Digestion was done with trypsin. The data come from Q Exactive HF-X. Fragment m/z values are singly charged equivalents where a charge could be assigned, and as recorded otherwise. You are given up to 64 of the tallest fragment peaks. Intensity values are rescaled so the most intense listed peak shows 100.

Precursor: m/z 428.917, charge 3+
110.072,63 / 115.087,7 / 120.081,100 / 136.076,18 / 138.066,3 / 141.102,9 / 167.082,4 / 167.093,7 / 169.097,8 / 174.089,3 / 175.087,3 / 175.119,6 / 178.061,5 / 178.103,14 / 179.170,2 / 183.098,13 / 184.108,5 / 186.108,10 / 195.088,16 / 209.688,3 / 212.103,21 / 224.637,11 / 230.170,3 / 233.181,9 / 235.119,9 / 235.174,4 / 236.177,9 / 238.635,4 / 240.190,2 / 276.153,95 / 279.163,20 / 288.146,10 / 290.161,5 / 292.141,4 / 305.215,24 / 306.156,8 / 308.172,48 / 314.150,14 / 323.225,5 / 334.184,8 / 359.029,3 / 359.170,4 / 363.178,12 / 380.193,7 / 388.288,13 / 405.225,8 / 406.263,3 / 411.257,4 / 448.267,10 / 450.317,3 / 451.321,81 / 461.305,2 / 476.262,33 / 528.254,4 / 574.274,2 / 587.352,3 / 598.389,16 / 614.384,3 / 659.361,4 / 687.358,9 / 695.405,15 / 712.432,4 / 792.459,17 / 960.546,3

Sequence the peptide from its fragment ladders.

A neutral mass of 1283.729 Da follows from the precursor at m/z 428.917 with charge 3+.

y series from the C-terminal end, starting value H2O + H+ (19.018):
y1 451.321: +432.303 = K(+304.21)
y2 598.389: +147.068 = F
y3 712.432: +114.043 = N
Remaining mass between the last y ion and MH+: 572.30 = a stretch that the mass alone does not identify

b ions read from the N-terminal end; the starting point is a proton (1.007):
b 308.172: +307.165 = a stretch that the mass alone does not identify
b 405.225: +97.053 = P
b 476.262: +71.037 = A
b 687.358: +211.096 = a gap, perhaps N + P
Last b -> MH+ - H2O (whole peptide): 579.37 = a gap, perhaps F + K(+304.21)

The complement of y 712.432 lies 97.05 from b 476.262: P

Result: [307.165 Da]PAPNFK(+304.21), incomplete where a mass is shown.

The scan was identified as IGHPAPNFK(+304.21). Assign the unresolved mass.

- IGH: calculated 307.164, observed 307.165
The whole peptide comes to 1283.731 Da, against 1283.729 measured.

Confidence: very strong, 99%
Labelled peaks: [(120.08, "immonium F"), (451.32, "y1"), (110.07, "immonium H"), (308.17, "b3"), (476.26, "b5"), (305.22, "whole tag"), (212.10, "int PN"), (792.46, "y4-NH3"), (195.09, "int GH"), (598.39, "y2"), (695.41, "y3-NH3"), (363.18, "int GHPA"), (448.27, "a5"), (687.36, "b7"), (235.12, "int HP"), (141.10, "int PA-CO"), (405.23, "b4"), (169.10, "int PA"), (306.16, "int HPA"), (380.19, "int PAPN"), (167.09, "int GH-CO"), (290.16, "b3-H2O"), (184.11, "int PN-CO"), (712.43, "y3"), (292.14, "int GHP"), (359.17, "int PNF"), (659.36, "a7"), (238.64, "b5(2+)"), (960.55, "y6-NH3")]